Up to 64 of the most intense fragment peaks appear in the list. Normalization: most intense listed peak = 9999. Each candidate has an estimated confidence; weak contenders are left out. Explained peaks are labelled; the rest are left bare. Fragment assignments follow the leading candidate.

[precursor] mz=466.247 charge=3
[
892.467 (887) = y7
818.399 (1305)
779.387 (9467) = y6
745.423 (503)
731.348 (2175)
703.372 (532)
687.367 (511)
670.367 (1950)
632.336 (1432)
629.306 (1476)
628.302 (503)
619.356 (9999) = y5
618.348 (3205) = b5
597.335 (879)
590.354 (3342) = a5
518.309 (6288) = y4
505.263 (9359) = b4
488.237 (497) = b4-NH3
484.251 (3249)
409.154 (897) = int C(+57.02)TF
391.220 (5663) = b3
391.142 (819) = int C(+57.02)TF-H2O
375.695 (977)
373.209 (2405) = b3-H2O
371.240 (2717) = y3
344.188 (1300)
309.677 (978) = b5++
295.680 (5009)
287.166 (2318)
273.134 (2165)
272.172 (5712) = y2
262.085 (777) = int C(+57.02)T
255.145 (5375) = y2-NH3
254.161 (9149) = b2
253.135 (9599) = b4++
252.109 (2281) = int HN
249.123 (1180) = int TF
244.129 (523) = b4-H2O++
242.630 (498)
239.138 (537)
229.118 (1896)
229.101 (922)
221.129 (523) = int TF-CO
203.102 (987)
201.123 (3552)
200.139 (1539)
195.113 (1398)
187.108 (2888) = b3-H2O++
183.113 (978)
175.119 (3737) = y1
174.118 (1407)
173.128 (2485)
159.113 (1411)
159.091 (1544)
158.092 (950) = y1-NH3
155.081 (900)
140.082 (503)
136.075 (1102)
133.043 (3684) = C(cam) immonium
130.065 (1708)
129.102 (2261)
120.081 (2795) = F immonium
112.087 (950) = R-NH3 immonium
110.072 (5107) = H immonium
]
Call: RPHNIC(+57.02)TFVPR
Confidence: firm
Modified residues: carbamidomethylation on C6 | Chemical formula: C61H97N21O15S | Cleavages seen: 9 of 10 | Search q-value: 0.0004 | Taxon: Homo sapiens | Order not fixed by the main ion series: R1-P2

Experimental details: Sample source (organism): Homo sapiens. The study asks whether elexacaftor/tezacaftor/ivacaftor (ETI) modulator therapy shifts the cystic fibrosis sputum proteome toward health. Sputum from people with cystic fibrosis was sampled before and after starting ETI and compared with sputum from healthy volunteers and with repeat samples from patients not eligible for ETI, using label-free proteomics. Experimental condition: material: sputum. The digestion used trypsin. Measurements were performed with Q Exactive HF as the instrument.